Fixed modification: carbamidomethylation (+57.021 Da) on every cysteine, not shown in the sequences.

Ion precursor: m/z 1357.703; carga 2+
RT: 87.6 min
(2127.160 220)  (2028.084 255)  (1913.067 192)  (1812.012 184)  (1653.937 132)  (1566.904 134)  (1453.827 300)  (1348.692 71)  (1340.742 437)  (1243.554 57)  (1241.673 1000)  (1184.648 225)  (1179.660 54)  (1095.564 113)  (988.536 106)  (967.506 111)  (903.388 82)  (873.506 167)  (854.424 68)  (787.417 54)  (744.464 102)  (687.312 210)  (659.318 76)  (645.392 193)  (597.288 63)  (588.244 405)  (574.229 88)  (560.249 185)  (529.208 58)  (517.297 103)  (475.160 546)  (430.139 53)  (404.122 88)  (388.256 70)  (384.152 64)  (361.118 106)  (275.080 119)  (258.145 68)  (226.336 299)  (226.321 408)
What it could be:
* GGCEAIVDTGTSLLVGPVDEVKELQK [99%]
Modified residues: only the fixed ones | Chemical formula: C116H196N30O42S | Bond coverage: 19 of 25 | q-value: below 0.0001 | From protein: Cathepsin D (Ctsd, P24268) | Location: 283-308 | Taxon: Rattus norvegicus
Fragment matches: 258.145 = y2-NH3, 275.080 = b3, 361.118 = int. CEA, 388.256 = y3, 404.122 = b4, 475.160 = b5, 517.297 = y4, 560.249 = a6, 588.244 = b6, 645.392 = y5, 659.318 = a7, 687.312 = b7, 744.464 = y6, 873.506 = y7, 903.388 = b9, 988.536 = y8, 1184.648 = y10, 1241.673 = y11, 1243.554 = b13-H2O, 1340.742 = y12, 1348.692 = precursor-H2O 2+, 1453.827 = y13, 1566.904 = y14, 1653.937 = y15, 1812.012 = y17, 1913.067 = y18, 2028.084 = y19, 2127.160 = y20

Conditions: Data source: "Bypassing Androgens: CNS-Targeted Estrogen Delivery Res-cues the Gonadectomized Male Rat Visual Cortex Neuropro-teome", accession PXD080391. The sample is from Rattus norvegicus. Sample conditions: strain: Brown Norway; material: visual cortex; treatment: orchiectomy. Proteins were cut into peptides with trypsin. Data acquired on Orbitrap Exploris 480.